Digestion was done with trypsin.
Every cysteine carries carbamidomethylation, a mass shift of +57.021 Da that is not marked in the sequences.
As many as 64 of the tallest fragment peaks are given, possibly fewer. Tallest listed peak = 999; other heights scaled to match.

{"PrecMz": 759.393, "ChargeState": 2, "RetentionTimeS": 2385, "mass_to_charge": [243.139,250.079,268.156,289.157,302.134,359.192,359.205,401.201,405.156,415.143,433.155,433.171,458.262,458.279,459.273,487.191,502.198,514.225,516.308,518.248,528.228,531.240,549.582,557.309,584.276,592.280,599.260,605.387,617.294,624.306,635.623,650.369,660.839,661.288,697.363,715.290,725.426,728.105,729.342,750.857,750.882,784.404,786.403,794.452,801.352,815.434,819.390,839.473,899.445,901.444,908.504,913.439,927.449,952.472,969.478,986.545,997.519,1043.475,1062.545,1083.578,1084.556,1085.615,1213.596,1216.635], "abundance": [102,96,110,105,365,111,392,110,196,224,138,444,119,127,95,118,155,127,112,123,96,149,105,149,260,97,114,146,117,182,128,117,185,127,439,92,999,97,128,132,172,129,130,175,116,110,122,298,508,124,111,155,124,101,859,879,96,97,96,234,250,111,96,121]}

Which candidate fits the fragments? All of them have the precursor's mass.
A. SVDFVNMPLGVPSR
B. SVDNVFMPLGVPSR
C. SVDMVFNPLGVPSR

Choice C, SVDMVFNPLGVPSR. How many b and y ions match? 5 for A, 5 for B and 9 for C.

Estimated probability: 99%
Explained peaks: b3 (302.134) | y3 (359.205) | b4 (433.171) | y4 (458.279) | b5-18 (514.225) | y7 (725.426) | p-17^2+ (750.882) | y8 (839.473) | y9 (986.545) | b10-17 (1043.475) | y10 (1085.615) | y11 (1216.635)